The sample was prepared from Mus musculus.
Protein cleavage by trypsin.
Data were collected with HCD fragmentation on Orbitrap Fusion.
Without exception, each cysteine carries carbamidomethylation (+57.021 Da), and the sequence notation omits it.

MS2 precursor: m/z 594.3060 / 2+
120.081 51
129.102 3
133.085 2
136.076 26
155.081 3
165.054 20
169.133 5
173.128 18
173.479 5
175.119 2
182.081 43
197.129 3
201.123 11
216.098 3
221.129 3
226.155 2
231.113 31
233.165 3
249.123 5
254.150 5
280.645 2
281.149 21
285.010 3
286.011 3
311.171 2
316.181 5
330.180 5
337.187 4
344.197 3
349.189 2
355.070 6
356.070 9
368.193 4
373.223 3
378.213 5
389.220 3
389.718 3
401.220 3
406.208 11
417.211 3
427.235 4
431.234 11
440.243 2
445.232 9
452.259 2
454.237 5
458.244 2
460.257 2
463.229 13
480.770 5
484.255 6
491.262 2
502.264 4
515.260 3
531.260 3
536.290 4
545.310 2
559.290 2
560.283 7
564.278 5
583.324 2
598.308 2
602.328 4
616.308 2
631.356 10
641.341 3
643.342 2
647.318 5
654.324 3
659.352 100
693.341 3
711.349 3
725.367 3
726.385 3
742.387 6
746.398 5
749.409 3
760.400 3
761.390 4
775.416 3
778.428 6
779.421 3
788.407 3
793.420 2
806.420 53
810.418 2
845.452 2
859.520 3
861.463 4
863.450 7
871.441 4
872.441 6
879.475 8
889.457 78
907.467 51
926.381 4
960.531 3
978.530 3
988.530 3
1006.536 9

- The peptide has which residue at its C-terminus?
  Tyrosine, i.e. Y.

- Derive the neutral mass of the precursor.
  1186.597 Da, from (m/z − 1.00728) × 2.

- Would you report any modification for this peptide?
  Yes; a diglycine remnant of ubiquitin on K1.

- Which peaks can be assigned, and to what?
  182.081 [y1] | 281.149 [y2] | 406.208 [b2] | 463.229 [b3] | 560.283 [b4] | 280.645 [b4(2+)] | 659.352 [b5] | 330.180 [b5(2+)] | 806.420 [b6] | 907.467 [b7] | 454.237 [b7(2+)] | 1006.536 [b8] | 641.341 [b5-H2O] | 788.407 [b6-H2O] | 889.457 [b7-H2O] | 445.232 [b7-H2O(2+)] | 988.530 [b8-H2O] | 378.213 [a2] | 631.356 [a5] | 778.428 [a6] | 879.475 [a7] | 155.081 [internal-GP] | 169.133 [internal-PV-CO] | 173.128 [internal-TV-CO] | 197.129 [internal-PV] | 201.123 [internal-TV] | 221.129 [internal-FT-CO] | 231.113 [internal-FT-H2O] | 249.123 [internal-FT] | 254.150 [internal-GPV] | 344.197 [internal-PVF] | 401.220 [internal-GPVF] | 417.211 [internal-YGPV] | 120.081 [F immonium] | 136.076 [Y immonium]

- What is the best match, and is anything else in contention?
  K(gg)YGPVFTVY (near certain)

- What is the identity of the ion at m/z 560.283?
  The signal at m/z 560.283 is annotated b4: the first 4 residues (KYGP), charge 1+.

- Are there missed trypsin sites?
  Count: 0.

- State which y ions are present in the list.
  y1 and y2.